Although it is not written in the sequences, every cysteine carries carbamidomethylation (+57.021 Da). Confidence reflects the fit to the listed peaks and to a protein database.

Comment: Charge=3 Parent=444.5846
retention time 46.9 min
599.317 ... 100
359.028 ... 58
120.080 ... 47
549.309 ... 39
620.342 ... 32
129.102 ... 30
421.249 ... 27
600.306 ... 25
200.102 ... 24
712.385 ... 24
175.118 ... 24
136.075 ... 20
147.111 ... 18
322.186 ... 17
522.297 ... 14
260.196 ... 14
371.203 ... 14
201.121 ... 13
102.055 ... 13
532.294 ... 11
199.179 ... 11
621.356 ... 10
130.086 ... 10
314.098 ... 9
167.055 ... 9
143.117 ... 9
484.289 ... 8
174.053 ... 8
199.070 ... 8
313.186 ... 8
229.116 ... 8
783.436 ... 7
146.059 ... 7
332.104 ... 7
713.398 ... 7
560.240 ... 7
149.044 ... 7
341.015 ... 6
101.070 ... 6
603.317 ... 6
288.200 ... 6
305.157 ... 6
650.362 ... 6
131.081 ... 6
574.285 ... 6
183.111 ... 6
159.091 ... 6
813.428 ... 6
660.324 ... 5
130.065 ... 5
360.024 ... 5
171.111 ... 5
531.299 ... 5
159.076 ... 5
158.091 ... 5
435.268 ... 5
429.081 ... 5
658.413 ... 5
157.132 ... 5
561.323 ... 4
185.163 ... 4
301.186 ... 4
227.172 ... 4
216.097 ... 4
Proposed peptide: RDVLDIAQVFR - confident
Molecular formula: C59H98N18O17
Theoretical neutral mass: 1330.7357 Da
Error: -2.8 ppm
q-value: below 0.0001
Stretches of unproven order: R1-V3
Identified fragments:
101.070	imm. Q
120.080	imm. F
158.091	y1-NH3
175.118	y1
200.102	internal AQ
201.121	internal LD-CO
229.116	internal LD
305.157	y2-NH3
313.186	internal IAQ
322.186	y2
371.203	b3
421.249	y3
484.289	b4
522.297	y9-NH3²⁺
531.299	y4-H2O
532.294	y4-NH3
549.309	y4
599.317	b5
603.317	y5-NH3
620.342	y5
712.385	b6
783.436	b7

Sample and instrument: The biological source of the sample is Arabidopsis thaliana. Recorded for this sample: strain: Col-0; material: seedling nuclei; time: 15-day-old seedlings; medium: MS medium with 1% sucrose; extract: nuclear protein extract. For digestion, trypsin was used. The experiment used Q Exactive Plus as its mass spectrometer.